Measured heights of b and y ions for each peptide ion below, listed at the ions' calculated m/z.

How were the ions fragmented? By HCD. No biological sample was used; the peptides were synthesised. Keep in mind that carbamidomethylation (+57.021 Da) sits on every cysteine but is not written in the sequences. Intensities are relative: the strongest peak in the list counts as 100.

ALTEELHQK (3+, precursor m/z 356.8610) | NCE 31
  147.1128=32 y1
  185.1284=38 b2
  206.6188=4 y3++
  263.1608=6 y4++
  275.1714=25 y2
  286.1761=2 b3
  327.6821=5 y5++
  392.2034=14 y6++
  397.7058=1 b7++
  412.2303=35 y3
  415.2187=1 b4
  442.7273=100 y7++
  461.7351=1 b8++
  499.2693=8 y8++
  525.3143=23 y4
  544.2613=1 b5
  654.3569=63 y5
  783.3995=25 y6
  884.4472=6 y7

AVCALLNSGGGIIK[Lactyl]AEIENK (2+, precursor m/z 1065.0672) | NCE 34
  147.1128=12 y1
  171.1128=22 b2
  261.1557=43 y2
  390.1983=26 y3
  402.1806=100 b4
  503.2824=41 y4
  515.2646=18 b5
  628.3487=8 b6
  632.3250=37 y5
  703.3621=65 y6
  886.4451=4 b9
  903.4782=51 y7
  943.4666=10 b10
  1016.5623=30 y8
  1186.6677=9 y10
  1243.6892=15 y11
  1300.7107=24 y12
  1387.7427=27 y13
  1501.7856=27 y14
  1614.8698=9 y15
  1727.9537=4 y16

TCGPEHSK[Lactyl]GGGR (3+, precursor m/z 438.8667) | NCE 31
  173.5953=1 y4++
  175.1190=12 y1
  232.1404=2 y2
  273.6534=2 y5++
  289.1619=2 y3
  317.1694=3 y6++
  319.1071=15 b3
  341.6343=1 b6++
  346.1833=23 y4
  385.6988=21 y7++
  450.2201=2 y8++
  498.7465=23 y9++
  527.2573=100 y10++
  546.2994=8 y5
  633.3315=29 y6
  770.3904=11 y7
  899.4330=9 y8
  996.4857=3 y9
  1053.5072=1 y10
  1083.4524=1 b10

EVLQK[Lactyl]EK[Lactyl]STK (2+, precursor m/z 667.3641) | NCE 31
  147.1128=43 y1
  229.1183=54 b2
  248.1605=15 y2
  335.1925=29 y3
  342.2024=11 b3
  432.7373=2 y6++
  470.2609=5 b4
  496.7666=5 y7++
  500.2715=3 b7++
  535.3086=27 y4
  553.3086=28 y8++
  664.3512=46 y5
  670.3770=2 b5
  799.4196=1 b6
  864.4673=100 y6
  992.5259=29 y7
  999.5357=3 b7
  1086.5677=1 b8
  1105.6100=26 y8
  1204.6783=1 y9

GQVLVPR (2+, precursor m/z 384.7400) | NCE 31
  175.1190=25 y1
  186.0873=98 b2
  242.6657=2 y4++
  272.1717=31 y2
  285.1557=22 b3
  292.2000=1 y5++
  356.2292=1 y6++
  371.2401=36 y3
  398.2398=4 b4
  484.3242=100 y4
  497.3082=1 b5
  583.3926=95 y5

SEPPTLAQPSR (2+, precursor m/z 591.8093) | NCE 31
  175.1190=13 y1
  217.0819=9 b2
  314.1347=2 b3
  359.2037=7 y3
  435.2456=14 y8++
  483.7720=100 y9++
  487.2623=12 y4
  558.2994=6 y5
  671.3835=3 y6
  696.3563=1 b7
  772.4312=4 y7
  824.4149=1 b8
  869.4839=12 y8
  966.5367=7 y9

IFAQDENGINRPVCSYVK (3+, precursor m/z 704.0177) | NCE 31
  147.1128=11 y1
  246.1812=3 y2
  261.1598=14 b2
  332.1969=4 b3
  378.1915=1 y6++
  409.2445=3 y3
  426.7178=1 y7++
  496.2766=2 y4
  561.7899=2 y9++
  575.2824=1 b5
  646.8427=2 y11++
  703.8641=100 y12++
  755.3756=5 y6
  768.3854=4 y13++
  818.3679=1 b7
  825.8989=11 y14++
  851.4043=1 b15++
  852.4284=3 y7
  889.9282=3 y15++
  925.4467=16 y16++
  982.4702=1 b17++
  998.9809=2 y17++
  1122.5724=1 y9
  1235.6565=1 y10
  1292.6780=1 y11
  1355.6703=1 b12
  1406.7209=1 y12

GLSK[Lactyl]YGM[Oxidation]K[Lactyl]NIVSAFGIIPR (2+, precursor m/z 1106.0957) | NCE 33
  171.1128=21 b2
  175.1190=39 y1
  258.1448=18 b3
  272.1717=71 y2
  385.2558=41 y3
  555.3613=42 y5
  702.4297=30 y6
  773.4669=29 y7
  860.4988=96 y8
  959.5673=100 y9
  1072.6514=37 y10
  1186.6942=78 y11
  1386.8103=42 y12
  1590.8672=27 y14
  1753.9305=16 y15

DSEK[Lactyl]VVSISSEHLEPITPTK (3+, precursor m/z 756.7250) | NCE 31
  147.1128=25 y1
  203.0663=16 b2
  248.1605=9 y2
  316.1503=2 b5++
  332.1089=11 b3
  345.2133=100 y3
  446.2609=29 y4
  518.2953=8 y9++
  532.2249=47 b4
  559.3450=1 y5
  582.8166=1 y10++
  626.3326=7 y11++
  631.2933=15 b5
  656.3978=43 y6
  669.8486=30 y12++
  726.3907=15 y13++
  730.3618=4 b6
  742.3674=1 b13++
  769.9067=61 y14++
  785.4404=16 y7
  819.4409=83 y15++
  868.9751=37 y16++
  898.5244=13 y8
  969.0331=11 y17++
  1033.5544=1 y18++
  1035.5834=14 y9
  1164.6259=4 y10
  1251.6580=5 y11
  1338.6899=16 y12
  1451.7740=1 y13
  1538.8060=5 y14
  1637.8745=3 y15

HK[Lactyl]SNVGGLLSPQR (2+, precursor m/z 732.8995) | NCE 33
  175.1190=35 y1
  338.1823=57 b2
  400.2303=9 y3
  425.2143=5 b3
  487.2623=13 y4
  600.3464=6 y5
  638.3256=6 b5
  827.4734=31 y8
  926.5418=10 y9
  1040.5847=15 y10
  1127.6167=100 y11
  1162.6215=28 b11
  1290.6801=17 b12
  1327.7328=26 y12

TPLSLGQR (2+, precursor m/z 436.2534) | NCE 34
  175.1190=31 y1
  303.1775=3 y2
  360.1990=51 y3
  399.2238=7 b4
  473.2831=100 y4

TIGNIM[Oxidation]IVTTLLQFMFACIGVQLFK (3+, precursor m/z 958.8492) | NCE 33
  147.1128=34 y1
  215.1390=10 b2
  268.1656=12 y4++
  294.1812=20 y2
  407.2653=8 y3
  482.7679=11 y8++
  646.3229=81 b6
  730.8751=9 y12++
  759.4069=100 b7
  858.4753=73 b8
  1060.5707=12 b10

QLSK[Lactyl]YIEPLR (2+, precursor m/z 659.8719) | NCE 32
  175.1190=100 y1
  242.1499=19 b2
  288.2030=1 y2
  329.1819=10 b3
  385.2558=48 y3
  495.7846=2 y7++
  514.2984=34 y4
  529.2980=2 b4
  539.3006=1 y8++
  572.8160=1 b9++
  595.8426=1 y9++
  627.3824=43 y5
  692.3614=1 b5
  790.4457=61 y6
  805.4454=1 b6
  934.4880=1 b7
  990.5618=13 y7
  1031.5408=1 b8
  1077.5939=49 y8

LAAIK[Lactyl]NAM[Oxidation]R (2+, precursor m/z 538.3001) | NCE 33
  175.1190=18 y1
  185.1284=93 b2
  256.1656=65 b3
  322.1544=9 y2
  354.1789=16 y5++
  369.2496=2 b4
  393.1915=11 y3
  410.7209=24 y6++
  446.2395=7 y7++
  481.7580=2 y8++
  507.2344=56 y4
  707.3505=100 y5
  820.4346=37 y6
  891.4717=56 y7
  962.5088=23 y8